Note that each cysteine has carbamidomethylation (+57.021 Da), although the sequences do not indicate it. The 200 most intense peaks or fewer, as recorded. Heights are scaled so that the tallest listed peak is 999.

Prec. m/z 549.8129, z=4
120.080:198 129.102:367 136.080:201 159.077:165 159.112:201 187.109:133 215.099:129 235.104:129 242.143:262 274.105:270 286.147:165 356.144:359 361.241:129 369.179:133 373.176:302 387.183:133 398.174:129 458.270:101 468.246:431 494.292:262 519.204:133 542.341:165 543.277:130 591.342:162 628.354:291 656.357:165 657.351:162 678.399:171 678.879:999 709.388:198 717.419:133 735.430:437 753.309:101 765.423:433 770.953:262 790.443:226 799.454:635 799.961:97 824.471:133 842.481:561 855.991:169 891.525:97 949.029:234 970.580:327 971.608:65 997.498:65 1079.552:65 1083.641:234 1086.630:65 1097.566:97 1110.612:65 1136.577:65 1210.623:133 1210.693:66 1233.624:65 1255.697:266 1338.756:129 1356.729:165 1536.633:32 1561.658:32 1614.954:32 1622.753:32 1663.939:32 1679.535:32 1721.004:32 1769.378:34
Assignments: 678.879: y12++ | 799.454: y15++ | 842.481: y7 | 735.430: y13++ | 468.246: b5-H2O | 129.102: y1-H2O | 970.580: y8 | 628.354: y11++ | 274.105: internal TGD | 1255.697: y11 | 494.292: y4 | 770.953: y14++ | 1083.641: y9 | 949.029: y18++ | 790.443: y15-H2O++ | 159.112: internal SV-CO | 709.388: b8-H2O | 855.991: y16++ | 159.077: internal TG | 542.341: y9++ | 656.357: b7 | 1356.729: y12 | 591.342: y10-NH3++ | 657.351: y5 | 187.109: internal SV | 398.174: internal YYA | 1338.756: y12-H2O | 799.961: y15++ isotope | 891.525: y17++
Peptide call: LSVDALGALTGDLKGKYYALK (99%)
Mods: none
Theoretical neutral mass: 2195.2202 Da
Cleavages seen: 13 of 20
Order taken from the database: L1-V3, G11-D12, G15-K16, Y18-K21

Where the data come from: Sample: Cyprinus carpio. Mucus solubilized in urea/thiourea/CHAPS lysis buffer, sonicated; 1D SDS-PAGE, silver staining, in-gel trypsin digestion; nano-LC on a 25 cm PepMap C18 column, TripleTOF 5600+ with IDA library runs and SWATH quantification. Sample details: material: skin mucus; treatment: Ichthyophthirius multifiliis exposure by cohabitation; time: 9 days post-exposure; group: exposed 9 days. The digestion used trypsin. The spectra were recorded on TripleTOF 5600.